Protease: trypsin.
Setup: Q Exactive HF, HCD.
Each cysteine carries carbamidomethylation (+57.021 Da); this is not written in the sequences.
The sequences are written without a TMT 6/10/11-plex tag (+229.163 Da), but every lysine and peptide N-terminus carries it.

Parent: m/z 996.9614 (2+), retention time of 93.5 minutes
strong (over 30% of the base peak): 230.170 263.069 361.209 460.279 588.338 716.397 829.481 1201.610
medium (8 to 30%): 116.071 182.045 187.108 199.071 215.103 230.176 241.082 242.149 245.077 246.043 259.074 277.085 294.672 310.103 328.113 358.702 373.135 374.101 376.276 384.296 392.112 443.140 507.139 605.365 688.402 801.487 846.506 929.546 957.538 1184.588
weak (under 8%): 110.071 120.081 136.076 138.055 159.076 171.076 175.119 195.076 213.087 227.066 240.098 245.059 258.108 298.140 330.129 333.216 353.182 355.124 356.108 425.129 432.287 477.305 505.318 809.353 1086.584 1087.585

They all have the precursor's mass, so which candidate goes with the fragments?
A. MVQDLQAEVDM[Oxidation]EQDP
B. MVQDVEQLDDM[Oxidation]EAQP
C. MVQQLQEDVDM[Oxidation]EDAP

C, namely MVQQLQEDVDM[Oxidation]EDAP. The matched b and y ions number 4 for A, 4 for B and 10 for C.

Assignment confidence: 99%
Fragment annotation: {"y1": 116.071, "y2": 187.108, "b1": 361.209, "b2": 460.279, "b3": 588.338, "b4": 716.397, "b5": 829.481, "b6": 957.538, "b7": 1086.584, "b8": 1201.610, "b8-NH3": 1184.588, "a1": 333.216, "a2": 432.287, "a4": 688.402, "a5": 801.487, "a6": 929.546, "internal DV": 215.103, "internal ED-H2O": 227.066, "internal QE-H2O": 240.098, "internal QL": 242.149, "internal ED": 245.077, "internal QE": 258.108, "internal M[Oxidation]E-H2O": 259.074, "internal DM[Oxidation]": 263.069, "internal M[Oxidation]E": 277.085, "internal DVD": 330.129, "internal QED-H2O": 355.124, "internal QED": 373.135, "internal DM[Oxidation]E-H2O": 374.101, "internal DM[Oxidation]E": 392.112, "internal DM[Oxidation]ED": 507.139, "cleaved tag": 230.170, "b7 iso1": 1087.585}